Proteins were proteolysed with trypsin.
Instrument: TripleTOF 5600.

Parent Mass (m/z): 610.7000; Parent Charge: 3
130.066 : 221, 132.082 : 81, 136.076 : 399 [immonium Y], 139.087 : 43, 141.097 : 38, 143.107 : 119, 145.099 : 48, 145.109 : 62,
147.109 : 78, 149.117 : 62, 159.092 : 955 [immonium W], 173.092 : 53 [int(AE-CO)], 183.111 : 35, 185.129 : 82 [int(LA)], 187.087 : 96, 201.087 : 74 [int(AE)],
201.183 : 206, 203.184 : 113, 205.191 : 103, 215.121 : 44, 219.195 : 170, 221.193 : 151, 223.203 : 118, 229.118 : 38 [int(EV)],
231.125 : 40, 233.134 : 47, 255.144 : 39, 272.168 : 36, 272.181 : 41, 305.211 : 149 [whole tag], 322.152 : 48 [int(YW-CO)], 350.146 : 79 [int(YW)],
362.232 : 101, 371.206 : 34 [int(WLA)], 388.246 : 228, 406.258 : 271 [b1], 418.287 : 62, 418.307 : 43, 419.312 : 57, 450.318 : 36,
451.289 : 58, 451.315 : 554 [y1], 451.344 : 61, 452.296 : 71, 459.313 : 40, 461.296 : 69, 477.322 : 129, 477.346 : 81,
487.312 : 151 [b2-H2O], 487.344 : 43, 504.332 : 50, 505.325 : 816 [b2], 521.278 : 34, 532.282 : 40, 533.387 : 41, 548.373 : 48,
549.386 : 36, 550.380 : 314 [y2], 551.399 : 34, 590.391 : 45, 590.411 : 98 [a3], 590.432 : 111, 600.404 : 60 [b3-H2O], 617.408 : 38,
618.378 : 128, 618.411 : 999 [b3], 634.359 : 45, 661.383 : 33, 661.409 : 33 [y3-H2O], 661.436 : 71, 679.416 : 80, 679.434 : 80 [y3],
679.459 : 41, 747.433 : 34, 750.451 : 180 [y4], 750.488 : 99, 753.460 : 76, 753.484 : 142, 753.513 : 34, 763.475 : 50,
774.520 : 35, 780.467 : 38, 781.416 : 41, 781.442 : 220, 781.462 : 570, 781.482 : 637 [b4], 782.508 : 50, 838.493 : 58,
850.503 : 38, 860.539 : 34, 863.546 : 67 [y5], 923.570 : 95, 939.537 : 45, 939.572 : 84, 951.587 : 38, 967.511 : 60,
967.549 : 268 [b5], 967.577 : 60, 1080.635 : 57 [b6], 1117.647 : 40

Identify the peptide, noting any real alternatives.
  [iTRAQ8plex]-TVIYWLAEVK[iTRAQ8plex] (0.99)

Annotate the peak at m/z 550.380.
mz=550.380; ion=y2; description=the last 2 residues (VK), charge 1+

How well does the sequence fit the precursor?
The mass error is -7.1 ppm, as the calculated m/z is 610.7044.

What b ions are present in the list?
b1, b2, b3, b4, b5 and b6.

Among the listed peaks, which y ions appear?
y1, y2, y3, y4 and y5.